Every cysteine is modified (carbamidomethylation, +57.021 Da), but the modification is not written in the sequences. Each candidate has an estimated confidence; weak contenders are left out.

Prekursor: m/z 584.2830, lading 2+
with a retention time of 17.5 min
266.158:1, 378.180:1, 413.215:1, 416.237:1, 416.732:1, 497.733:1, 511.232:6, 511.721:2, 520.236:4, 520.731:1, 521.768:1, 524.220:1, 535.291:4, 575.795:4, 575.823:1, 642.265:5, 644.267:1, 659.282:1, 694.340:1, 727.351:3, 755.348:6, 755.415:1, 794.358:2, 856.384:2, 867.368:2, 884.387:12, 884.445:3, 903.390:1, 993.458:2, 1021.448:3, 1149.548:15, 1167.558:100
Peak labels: 413.215 y3 | 642.265 b4 | 755.348 b5 | 378.180 b5^2 | 884.387 b6 | 1021.448 b7 | 511.232 b7^2 | 993.458 y7-18 | 867.368 b6-17 | 727.351 a5 | 535.291 prec-98^2 | 1167.558 prec
First choice: RY[Phospho]ELLEHK [99%]
Molecular formula: C49H79N14O17P; Source protein: Tyrosine-protein kinase BAZ1B (BAZ1B, Q9UIG0); Position in protein: 525-532; Observed mass: 1166.551 Da; Residues the ladder does not order: R1-L4

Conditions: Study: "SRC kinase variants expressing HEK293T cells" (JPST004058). Sample: Homo sapiens. The sample: strain: HEK293T; material: cell lysate; extract: TiO2 phosphopeptide enrichment. The peptides come from proteins digested with trypsin.